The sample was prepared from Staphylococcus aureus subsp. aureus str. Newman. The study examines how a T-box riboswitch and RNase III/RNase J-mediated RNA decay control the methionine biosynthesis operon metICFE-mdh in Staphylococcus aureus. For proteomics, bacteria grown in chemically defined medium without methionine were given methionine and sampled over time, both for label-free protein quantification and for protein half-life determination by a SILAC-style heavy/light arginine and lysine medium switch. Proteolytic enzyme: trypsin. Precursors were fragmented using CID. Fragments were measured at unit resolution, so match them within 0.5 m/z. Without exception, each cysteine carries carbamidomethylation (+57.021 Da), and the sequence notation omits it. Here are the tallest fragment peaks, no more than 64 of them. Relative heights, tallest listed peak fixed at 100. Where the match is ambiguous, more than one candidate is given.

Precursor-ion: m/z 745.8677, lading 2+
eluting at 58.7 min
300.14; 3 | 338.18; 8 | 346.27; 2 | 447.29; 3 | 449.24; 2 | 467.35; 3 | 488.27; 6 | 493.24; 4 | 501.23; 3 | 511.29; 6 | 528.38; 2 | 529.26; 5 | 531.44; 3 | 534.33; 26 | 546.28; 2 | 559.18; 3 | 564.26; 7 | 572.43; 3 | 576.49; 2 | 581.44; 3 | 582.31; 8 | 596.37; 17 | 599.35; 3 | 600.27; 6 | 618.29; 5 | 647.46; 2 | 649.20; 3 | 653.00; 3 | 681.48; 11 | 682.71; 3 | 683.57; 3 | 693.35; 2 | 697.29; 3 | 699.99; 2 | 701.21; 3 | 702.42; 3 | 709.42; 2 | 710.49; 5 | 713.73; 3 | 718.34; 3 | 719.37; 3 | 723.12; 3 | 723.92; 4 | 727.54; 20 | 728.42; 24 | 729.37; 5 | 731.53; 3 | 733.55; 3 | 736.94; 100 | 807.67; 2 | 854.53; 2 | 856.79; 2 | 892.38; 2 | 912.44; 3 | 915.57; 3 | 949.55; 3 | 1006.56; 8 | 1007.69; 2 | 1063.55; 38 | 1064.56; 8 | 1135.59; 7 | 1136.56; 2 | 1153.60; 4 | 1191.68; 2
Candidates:
* EGLKGGGYYVEYR	99%
Matched intensity: 51% | Backbone bonds with an ion: 7 of 12 | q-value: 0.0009 | Protein: Aerobic glycerol-3-phosphate dehydrogenase (glpD, Q99UH2) | Protein positions: 155-167 | Observed mass: 1489.721 Da
Interpreted peaks:
338.18,y2
729.37,y5
892.38,y6
949.55,y7
1063.55,y9
1191.68,y10
596.37,y10++
681.48,y12++
300.14,b3
599.35,b7
1153.60,b11
449.24,y3-H2O
581.44,b7-H2O
582.31,b7-NH3
1135.59,b11-H2O
736.94,precursor-H2O++
1064.56,y9 iso1